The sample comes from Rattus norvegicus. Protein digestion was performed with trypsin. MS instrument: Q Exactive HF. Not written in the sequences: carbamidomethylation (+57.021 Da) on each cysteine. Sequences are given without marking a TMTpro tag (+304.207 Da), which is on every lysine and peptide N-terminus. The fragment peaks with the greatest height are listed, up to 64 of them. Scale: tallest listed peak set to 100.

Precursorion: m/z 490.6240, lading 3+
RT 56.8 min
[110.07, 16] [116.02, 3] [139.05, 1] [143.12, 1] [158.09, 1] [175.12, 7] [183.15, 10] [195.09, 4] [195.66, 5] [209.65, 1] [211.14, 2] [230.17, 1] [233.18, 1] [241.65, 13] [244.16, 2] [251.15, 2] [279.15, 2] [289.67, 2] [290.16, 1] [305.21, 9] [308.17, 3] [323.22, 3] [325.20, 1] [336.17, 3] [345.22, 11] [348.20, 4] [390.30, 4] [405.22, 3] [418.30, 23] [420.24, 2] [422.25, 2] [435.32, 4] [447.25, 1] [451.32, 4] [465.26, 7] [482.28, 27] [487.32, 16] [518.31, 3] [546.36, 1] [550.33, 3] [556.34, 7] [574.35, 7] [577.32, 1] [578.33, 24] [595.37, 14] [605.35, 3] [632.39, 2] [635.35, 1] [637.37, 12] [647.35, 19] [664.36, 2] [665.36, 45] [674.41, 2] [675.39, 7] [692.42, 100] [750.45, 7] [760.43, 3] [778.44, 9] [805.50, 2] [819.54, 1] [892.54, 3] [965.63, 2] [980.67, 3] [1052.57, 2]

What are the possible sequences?
LCSIPIHGIR, very strong

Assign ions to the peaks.
110.07: immonium H | 158.09: y1-NH3 | 175.12: y1 | 183.15: IP-CO internal | 195.09: HG internal | 211.14: IP internal | 241.65: y4²⁺ | 251.15: IH internal | 305.21: whole tag | 308.17: IHG internal | 345.22: y3 | 348.20: PIH internal | 390.30: a1 | 405.22: PIHG internal | 418.30: b1 | 465.26: y4-NH3 | 482.28: y4 | 518.31: PIHGI internal | 550.33: a2 | 578.33: b2 | 595.37: y5 | 637.37: a3 | 647.35: b3-H2O | 665.36: b3 | 675.39: y6-NH3 | 692.42: y6 | 750.45: a4 | 760.43: b4-H2O | 778.44: b4 | 805.50: y7 | 892.54: y8 | 1052.57: y9

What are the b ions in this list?
b1, b2, b3 and b4.

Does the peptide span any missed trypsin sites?
Zero.

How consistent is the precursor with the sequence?
Error in ppm: -0.5 (calculated m/z 490.6242).